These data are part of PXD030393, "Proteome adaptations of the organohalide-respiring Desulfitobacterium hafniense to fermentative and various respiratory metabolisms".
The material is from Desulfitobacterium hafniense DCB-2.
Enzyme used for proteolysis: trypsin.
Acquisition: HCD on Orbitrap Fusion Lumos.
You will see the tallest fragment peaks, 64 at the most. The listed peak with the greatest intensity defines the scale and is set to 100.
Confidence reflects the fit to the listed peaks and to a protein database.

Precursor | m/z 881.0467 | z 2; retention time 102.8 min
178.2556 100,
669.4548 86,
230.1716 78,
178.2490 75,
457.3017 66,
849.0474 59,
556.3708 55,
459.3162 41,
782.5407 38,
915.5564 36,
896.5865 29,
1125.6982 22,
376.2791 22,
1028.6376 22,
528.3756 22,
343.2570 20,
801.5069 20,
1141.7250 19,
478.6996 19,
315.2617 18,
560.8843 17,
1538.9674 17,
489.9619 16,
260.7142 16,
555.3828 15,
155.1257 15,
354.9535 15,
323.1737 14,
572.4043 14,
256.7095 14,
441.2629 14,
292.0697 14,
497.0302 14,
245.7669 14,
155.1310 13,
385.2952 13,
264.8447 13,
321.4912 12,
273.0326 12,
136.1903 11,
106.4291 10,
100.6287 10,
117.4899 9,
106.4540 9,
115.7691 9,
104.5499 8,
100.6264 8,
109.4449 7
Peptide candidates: {"[+229.1629]-LNVLINTQIM[+15.9949]K[+229.1629]": "99%"}
Monoisotopic mass: 1760.0636 Da | Error: +8.7 ppm | Matched intensity: 56% | Bond coverage: 8 of 10 | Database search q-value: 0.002 | Protein match: Formiminotransferase-cyclodeaminase (Dhaf_0556, B8FUX7) | Neutral mass: 1760.079 Da
Peak annotations:
- 230.1716: tag ion
- 315.2617: a1
- 343.2570: b1
- 376.2791: y1
- 457.3017: b2
- 459.3162: y2-CH4SO
- 528.3756: a3
- 556.3708: b3
- 572.4043: y3-CH4SO
- 669.4548: b4
- 782.5407: b5
- 801.5069: y5-CH4SO
- 849.0474: precursor-CH4SO++
- 896.5865: b6
- 915.5564: y6-CH4SO
- 1028.6376: y7-CH4SO
- 1125.6982: b8
- 1141.7250: y8-CH4SO